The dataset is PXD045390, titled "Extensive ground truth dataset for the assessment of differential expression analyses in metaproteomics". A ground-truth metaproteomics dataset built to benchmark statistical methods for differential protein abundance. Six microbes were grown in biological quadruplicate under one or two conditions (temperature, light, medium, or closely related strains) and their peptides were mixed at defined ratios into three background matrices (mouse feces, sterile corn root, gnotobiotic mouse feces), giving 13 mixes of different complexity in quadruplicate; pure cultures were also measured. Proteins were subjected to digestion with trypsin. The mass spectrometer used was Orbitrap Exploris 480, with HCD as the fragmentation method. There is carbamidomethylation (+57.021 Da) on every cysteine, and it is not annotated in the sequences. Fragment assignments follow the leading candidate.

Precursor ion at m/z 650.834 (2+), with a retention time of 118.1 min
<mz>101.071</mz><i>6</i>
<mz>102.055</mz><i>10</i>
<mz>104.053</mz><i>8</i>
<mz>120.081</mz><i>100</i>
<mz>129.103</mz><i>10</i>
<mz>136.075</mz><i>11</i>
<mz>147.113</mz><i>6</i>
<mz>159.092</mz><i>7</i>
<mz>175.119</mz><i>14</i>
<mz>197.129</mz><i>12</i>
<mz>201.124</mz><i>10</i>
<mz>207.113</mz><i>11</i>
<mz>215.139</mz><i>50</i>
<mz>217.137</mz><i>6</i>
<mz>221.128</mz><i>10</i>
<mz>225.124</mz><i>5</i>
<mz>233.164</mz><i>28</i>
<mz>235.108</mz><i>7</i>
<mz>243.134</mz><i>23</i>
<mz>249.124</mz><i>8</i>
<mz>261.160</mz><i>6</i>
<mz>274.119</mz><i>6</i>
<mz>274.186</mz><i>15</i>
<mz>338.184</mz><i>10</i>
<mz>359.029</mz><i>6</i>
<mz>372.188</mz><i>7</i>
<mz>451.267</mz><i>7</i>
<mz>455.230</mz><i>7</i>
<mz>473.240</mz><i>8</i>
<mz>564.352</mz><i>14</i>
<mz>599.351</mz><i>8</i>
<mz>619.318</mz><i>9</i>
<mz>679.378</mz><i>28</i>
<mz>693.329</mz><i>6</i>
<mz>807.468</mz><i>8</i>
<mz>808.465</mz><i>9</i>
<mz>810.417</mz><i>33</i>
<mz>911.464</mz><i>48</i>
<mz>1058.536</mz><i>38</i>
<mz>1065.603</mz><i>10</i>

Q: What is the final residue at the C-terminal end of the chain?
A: Residue: arginine (R).

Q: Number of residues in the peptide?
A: The peptide is 10 residues long.

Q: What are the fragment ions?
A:
y1	175.119
y2	338.184
y3	451.267
y4	564.352
y5	679.378
y6	810.417
y7	911.464
y8	1058.536
b2	243.134
b2-H2O	225.124
b3-H2O	372.188
b4-H2O	473.240
a1	102.055
a2	215.139
internal-FT-CO	221.128
internal-LF-CO	233.164
internal-FT	249.124
internal-LF	261.160
M immonium	104.053
F immonium	120.081
Y immonium	136.075

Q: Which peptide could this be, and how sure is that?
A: ELFTMDLIYR
Certainty: secure, 99%

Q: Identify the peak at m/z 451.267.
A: That's y3 at m/z 451.267, in other words the last 3 residues (IYR), charge 1+.

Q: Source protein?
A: Cationic solute-binding component of ABC transporter (RL3052, Q1MET5, Rhizobium johnstonii), residues 158 to 167 (shared; other genes: 2).

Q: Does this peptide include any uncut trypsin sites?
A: Zero missed sites.